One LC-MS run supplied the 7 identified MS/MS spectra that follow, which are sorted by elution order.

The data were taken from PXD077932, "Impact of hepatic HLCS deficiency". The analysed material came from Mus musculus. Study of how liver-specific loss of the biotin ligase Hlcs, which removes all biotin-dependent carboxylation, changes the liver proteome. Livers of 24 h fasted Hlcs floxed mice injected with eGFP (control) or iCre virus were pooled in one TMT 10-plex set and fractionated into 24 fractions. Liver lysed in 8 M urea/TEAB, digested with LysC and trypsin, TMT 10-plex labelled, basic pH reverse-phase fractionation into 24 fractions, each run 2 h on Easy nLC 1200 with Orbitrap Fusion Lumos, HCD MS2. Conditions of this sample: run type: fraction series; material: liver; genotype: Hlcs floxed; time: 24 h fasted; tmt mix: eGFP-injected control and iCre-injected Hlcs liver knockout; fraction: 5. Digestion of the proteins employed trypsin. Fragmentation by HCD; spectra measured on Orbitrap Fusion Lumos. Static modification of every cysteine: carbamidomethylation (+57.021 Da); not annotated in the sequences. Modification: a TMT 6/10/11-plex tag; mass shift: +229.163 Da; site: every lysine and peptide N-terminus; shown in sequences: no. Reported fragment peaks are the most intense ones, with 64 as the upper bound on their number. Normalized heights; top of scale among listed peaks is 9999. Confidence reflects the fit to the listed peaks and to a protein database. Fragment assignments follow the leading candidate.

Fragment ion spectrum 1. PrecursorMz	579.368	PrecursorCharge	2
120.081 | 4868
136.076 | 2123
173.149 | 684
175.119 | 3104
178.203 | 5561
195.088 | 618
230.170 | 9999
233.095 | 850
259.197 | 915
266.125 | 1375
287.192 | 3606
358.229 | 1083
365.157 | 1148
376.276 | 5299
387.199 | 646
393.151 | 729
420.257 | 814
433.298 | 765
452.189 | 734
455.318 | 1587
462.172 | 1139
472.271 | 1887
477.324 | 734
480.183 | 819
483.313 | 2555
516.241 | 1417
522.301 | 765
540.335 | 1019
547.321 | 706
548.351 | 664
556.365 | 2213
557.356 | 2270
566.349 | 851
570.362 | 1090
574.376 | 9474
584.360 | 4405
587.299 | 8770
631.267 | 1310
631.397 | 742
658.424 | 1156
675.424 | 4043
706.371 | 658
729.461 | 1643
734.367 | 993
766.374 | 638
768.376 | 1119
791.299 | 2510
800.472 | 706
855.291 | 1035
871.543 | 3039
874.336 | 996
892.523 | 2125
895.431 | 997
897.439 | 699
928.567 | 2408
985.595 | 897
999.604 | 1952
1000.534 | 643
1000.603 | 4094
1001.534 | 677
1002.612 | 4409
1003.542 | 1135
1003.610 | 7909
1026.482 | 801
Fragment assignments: 376.276 is y(1) +K, 477.324 is y(2) +T, 574.376 is y(3) +P, 675.424 is y(4) +T, 871.543 is y(6) +PV, 287.192 is b(1) +G, 483.313 is b(3) +PV, 584.360 is b(4) +T, 556.365 is y(3)-H2O, 566.349 is b(4)-H2O, 259.197 is a(1), 455.318 is a(3), 570.362 is precursor-H2O++, 230.170 is cleaved tag
Top hit: GPVTPTK
Conf.: 95%
Modified residues: only the fixed ones; Chemical formula: C47[13C]8H94N10[15N]2O14

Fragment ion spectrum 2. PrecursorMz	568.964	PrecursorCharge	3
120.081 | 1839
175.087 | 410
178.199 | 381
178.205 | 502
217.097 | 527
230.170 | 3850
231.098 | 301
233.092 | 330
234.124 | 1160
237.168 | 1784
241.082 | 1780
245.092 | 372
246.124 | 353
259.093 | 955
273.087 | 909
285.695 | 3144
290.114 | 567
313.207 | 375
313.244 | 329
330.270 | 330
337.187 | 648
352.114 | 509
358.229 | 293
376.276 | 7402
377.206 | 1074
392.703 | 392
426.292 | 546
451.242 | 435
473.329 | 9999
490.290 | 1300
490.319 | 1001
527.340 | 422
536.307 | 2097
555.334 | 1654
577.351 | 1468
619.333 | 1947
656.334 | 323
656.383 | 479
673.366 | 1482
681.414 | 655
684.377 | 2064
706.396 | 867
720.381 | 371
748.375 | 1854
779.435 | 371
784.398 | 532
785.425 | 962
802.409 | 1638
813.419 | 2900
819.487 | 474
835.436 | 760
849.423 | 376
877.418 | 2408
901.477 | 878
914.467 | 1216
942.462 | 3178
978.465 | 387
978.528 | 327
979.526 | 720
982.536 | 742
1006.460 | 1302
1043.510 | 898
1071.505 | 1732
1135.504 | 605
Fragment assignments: 376.276 is y(1) +K, 473.329 is y(2) +P, 237.168 is y(2)++, 285.695 is y(3)++ +P, 377.206 is b(1) +M[Oxidation], 490.290 is b(2) +L, 619.333 is b(3) +E, 748.375 is b(4) +E, 877.418 is b(5) +E, 1006.460 is b(6) +E, 1135.504 is b(7) +E, 681.414 is y(4)-H2O, 656.334 is y(9)-NH3++, 426.292 is b(2)-CH4SO, 555.334 is b(3)-CH4SO, 684.377 is b(4)-CH4SO, 813.419 is b(5)-CH4SO, 942.462 is b(6)-CH4SO, 1071.505 is b(7)-CH4SO, 720.381 is a(4), 849.423 is a(5), 978.465 is a(6), 231.098 is internal-EE-CO, 241.082 is internal-EE-H2O, 259.093 is internal-EE, 230.170 is cleaved tag
Top hit: M[Oxidation]LEEEEEPPK
Conf.: 99%
Modified residues: oxidation on M1; Chemical formula: C68[13C]8H123N13[15N]2O26S

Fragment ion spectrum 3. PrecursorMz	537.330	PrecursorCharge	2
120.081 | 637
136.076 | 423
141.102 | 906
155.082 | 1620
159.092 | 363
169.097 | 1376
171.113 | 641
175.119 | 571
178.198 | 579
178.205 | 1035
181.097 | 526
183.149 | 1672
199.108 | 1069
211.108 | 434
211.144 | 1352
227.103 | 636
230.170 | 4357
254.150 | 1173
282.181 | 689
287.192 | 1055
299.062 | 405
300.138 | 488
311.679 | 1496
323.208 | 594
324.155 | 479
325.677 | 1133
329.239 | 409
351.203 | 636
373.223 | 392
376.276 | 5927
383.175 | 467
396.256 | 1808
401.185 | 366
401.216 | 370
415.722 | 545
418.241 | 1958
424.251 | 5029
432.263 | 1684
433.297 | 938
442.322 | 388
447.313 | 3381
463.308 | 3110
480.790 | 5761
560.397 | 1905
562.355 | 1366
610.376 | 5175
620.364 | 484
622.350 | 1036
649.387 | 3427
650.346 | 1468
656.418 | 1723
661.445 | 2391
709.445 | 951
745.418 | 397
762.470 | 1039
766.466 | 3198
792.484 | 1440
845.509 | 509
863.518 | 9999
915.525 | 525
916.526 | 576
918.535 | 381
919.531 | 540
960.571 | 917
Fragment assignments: 175.119 is y(1) +R, 418.241 is y(4) +VGS, 745.418 is y(7) +LVD, 329.239 is b(1) +V, 442.322 is b(2) +L, 656.418 is b(4) +VD, 401.216 is y(4)-NH3, 230.170 is cleaved tag
Top hit: VLVDVGSR
Conf.: 90%
Modified residues: only the fixed ones; Chemical formula: C44[13C]4H85N12[15N]O14

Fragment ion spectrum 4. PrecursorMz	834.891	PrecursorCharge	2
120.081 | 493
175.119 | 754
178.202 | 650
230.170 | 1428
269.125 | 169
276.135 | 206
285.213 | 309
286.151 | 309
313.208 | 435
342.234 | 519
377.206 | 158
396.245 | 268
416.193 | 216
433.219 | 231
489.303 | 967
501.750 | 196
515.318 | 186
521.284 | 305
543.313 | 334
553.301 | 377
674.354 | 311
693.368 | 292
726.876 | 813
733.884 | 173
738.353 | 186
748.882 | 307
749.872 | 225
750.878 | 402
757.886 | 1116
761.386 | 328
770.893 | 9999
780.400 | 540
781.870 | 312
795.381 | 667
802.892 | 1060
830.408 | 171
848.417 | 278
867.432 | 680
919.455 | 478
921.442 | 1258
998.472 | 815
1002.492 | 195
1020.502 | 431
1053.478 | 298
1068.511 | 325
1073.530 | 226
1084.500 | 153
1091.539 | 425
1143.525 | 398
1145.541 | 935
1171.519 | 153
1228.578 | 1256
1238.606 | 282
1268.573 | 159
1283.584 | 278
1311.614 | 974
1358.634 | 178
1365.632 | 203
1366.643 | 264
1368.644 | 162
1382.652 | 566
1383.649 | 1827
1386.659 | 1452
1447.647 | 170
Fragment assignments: 175.119 is y(1) +R, 521.284 is y(4) +AFQ, 693.368 is y(6) +AT, 780.400 is y(7) +S, 867.432 is y(8) +S, 998.472 is y(9) +M, 1145.541 is y(10) +F, 377.206 is b(1) +M[Oxidation], 286.151 is y(2)-NH3, 433.219 is y(3)-NH3, 1228.578 is y(11)-CH4SO, 738.353 is b(4)-CH4SO, 1084.500 is b(8)-CH4SO, 802.892 is precursor-CH4SO++, 120.081 is imm. F, 230.170 is cleaved tag
Top hit: M[Oxidation]M[Oxidation]FMSSATAFQR
Conf.: 90%
Modified residues: oxidation on M1 and oxidation on M2; Chemical formula: C68[13C]4H114N17[15N]O21S3

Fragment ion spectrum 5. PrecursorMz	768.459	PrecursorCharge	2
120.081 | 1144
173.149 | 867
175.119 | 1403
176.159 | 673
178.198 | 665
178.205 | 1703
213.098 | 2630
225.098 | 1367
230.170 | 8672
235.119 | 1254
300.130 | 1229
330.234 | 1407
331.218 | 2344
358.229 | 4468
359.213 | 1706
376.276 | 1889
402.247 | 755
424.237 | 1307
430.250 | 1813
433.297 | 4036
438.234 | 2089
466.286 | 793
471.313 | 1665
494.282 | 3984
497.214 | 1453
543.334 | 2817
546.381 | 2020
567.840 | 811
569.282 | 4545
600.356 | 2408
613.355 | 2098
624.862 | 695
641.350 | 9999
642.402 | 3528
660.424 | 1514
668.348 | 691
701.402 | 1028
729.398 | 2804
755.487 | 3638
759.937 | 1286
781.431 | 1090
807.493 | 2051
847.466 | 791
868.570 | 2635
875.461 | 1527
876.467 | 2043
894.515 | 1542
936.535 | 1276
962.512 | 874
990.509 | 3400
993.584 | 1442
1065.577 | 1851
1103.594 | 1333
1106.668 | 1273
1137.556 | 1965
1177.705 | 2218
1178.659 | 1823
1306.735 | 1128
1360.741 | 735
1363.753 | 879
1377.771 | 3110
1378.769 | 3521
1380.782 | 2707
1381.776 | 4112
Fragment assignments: 175.119 is y(1) +R, 402.247 is y(3) +NI, 668.348 is y(5) +HE, 781.431 is y(6) +L, 894.515 is y(7) +I, 993.584 is y(8) +V, 1106.668 is y(9) +L, 1177.705 is y(10) +A, 359.213 is b(1) +E, 430.250 is b(2) +A, 543.334 is b(3) +L, 642.402 is b(4) +V, 755.487 is b(5) +I, 868.570 is b(6) +L, 567.840 is b(8)++ +HE, 624.862 is b(9)++ +N, 331.218 is a(1), 230.170 is cleaved tag
Top hit: EALVILHENIR
Conf.: 99%
Modified residues: only the fixed ones; Chemical formula: C66[13C]4H119N18[15N]O19

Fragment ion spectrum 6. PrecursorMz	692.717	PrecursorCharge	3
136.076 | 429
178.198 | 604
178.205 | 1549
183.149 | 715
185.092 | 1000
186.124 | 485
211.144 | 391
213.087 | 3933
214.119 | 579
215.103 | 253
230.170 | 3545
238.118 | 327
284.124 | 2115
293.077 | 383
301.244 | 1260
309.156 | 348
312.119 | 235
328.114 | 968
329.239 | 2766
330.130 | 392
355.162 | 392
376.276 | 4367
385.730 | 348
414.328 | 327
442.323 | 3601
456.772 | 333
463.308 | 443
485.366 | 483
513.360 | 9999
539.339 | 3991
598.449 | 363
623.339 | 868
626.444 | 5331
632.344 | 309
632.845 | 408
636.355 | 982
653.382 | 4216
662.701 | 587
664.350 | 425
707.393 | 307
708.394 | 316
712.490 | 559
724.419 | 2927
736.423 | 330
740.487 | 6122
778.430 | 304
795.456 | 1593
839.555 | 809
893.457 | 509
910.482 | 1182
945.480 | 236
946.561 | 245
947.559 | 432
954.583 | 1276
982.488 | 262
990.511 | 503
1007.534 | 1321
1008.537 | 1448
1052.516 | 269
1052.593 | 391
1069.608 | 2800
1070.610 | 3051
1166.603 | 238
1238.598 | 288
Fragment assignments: 376.276 is y(1) +K, 539.339 is y(2) +Y, 653.382 is y(3) +N, 724.419 is y(4) +A, 795.456 is y(5) +A, 910.482 is y(6) +D, 1007.534 is y(7) +P, 329.239 is b(1) +V, 442.323 is b(2) +I, 513.360 is b(3) +A, 626.444 is b(4) +I, 740.487 is b(5) +N, 839.555 is b(6) +V, 954.583 is b(7) +D, 1069.608 is b(8) +D, 636.355 is y(3)-NH3, 707.393 is y(4)-NH3, 778.430 is y(5)-NH3, 893.457 is y(6)-NH3, 990.511 is y(7)-NH3, 301.244 is a(1), 414.328 is a(2), 485.366 is a(3), 598.449 is a(4), 712.490 is a(5), 185.092 is internal-DP-CO, 186.124 is internal-NV-CO, 213.087 is internal-DP, 214.119 is internal-NV, 215.103 is internal-VD, 284.124 is internal-PDA, 328.114 is internal-DDP, 330.130 is internal-VDD, 355.162 is internal-PDAA, 136.076 is imm. Y, 230.170 is cleaved tag, 1008.537 is y(7) isotope, 1070.610 is b(8) isotope
Top hit: VIAINVDDPDAANYK
Conf.: 99%
Modified residues: only the fixed ones; Chemical formula: C87[13C]8H152N20[15N]2O29

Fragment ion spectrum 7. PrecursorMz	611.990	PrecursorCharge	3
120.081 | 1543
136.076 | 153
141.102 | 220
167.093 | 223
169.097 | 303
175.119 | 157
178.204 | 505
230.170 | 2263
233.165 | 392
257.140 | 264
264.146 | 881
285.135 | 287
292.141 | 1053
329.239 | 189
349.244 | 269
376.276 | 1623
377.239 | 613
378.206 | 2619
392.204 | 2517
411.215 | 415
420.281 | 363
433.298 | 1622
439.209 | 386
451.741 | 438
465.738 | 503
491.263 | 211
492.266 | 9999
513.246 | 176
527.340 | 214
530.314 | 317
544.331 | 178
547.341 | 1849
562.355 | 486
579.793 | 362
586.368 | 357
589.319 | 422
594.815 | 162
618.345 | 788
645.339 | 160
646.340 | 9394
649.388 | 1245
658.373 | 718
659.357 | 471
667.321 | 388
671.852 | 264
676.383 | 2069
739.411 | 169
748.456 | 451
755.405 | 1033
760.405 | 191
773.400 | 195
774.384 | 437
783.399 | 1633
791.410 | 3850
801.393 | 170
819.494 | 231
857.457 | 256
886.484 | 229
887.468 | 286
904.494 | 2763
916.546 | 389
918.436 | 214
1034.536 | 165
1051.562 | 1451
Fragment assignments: 376.276 is y(1) +K, 433.298 is y(2) +G, 547.341 is y(3) +N, 676.383 is y(4) +E, 791.410 is y(5) +D, 904.494 is y(6) +L, 1051.562 is y(7) +F, 594.815 is y(8)++ +H, 671.852 is y(10)++ +PG, 377.239 is b(1) +F, 492.266 is b(2) +D, 589.319 is b(3) +P, 646.340 is b(4) +G, 783.399 is b(5) +H, 392.204 is b(5)++, 465.738 is b(6)++ +F, 579.793 is b(8)++ +LD, 530.314 is y(3)-NH3, 658.373 is y(4)-H2O, 659.357 is y(4)-NH3, 773.400 is y(5)-H2O, 774.384 is y(5)-NH3, 886.484 is y(6)-H2O, 887.468 is y(6)-NH3, 1034.536 is y(7)-NH3, 349.244 is a(1), 618.345 is a(4), 755.405 is a(5), 257.140 is internal-HF-CO, 285.135 is internal-HF, 292.141 is internal-PGH, 439.209 is internal-PGHF, 513.246 is internal-HFLD, 667.321 is internal-PGHFLD, 120.081 is imm. F, 230.170 is cleaved tag
Top hit: FDPGHFLDENGK
Conf.: 99%
Modified residues: only the fixed ones; Chemical formula: C78[13C]8H126N18[15N]2O24